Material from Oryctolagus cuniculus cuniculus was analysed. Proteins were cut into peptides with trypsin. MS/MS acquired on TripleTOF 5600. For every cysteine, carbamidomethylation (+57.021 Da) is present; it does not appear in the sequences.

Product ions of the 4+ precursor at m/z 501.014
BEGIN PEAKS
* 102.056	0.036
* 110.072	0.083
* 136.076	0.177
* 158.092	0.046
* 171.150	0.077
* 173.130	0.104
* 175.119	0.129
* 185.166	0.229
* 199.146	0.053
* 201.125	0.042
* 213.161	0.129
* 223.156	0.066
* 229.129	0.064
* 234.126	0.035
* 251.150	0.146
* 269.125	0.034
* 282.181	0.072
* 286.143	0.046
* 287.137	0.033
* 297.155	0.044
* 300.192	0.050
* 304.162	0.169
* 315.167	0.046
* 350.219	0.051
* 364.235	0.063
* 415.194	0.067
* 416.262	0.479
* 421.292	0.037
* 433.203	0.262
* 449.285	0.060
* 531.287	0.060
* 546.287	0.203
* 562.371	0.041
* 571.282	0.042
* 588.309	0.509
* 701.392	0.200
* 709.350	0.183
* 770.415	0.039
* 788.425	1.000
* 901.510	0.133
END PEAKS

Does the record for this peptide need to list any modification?
None.

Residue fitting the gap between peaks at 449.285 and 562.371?
Between the peaks lies a gap of 113.086, matching leucine or isoleucine (L/I), for which the residue mass is 113.084.

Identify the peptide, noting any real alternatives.
VVLHLKEDQTEYLEER - confident

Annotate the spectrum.
y1+ +R = 175.119; y2+ +E = 304.162; y3+ +E = 433.203; y4+ +L = 546.287; y5+ +Y = 709.350; b2+ +VV = 199.146; b4+ +LH = 449.285; b5+ +L = 562.371; y1-NH3+ = 158.092; y2-NH3+ = 287.137; y3-H2O+ = 415.194; a2+ = 171.150; a4+ = 421.292; int(VLH) = 350.219; int(LHL) = 364.235; imm. E = 102.056; imm. H = 110.072; imm. Y = 136.076

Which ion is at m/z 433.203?
The identity of the m/z 433.203 peak is y3+: the last 3 residues (EER), charge 1+.

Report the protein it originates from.
Heat shock protein HSP 90-alpha (HSP90AA1, P30946), residues 186 to 201.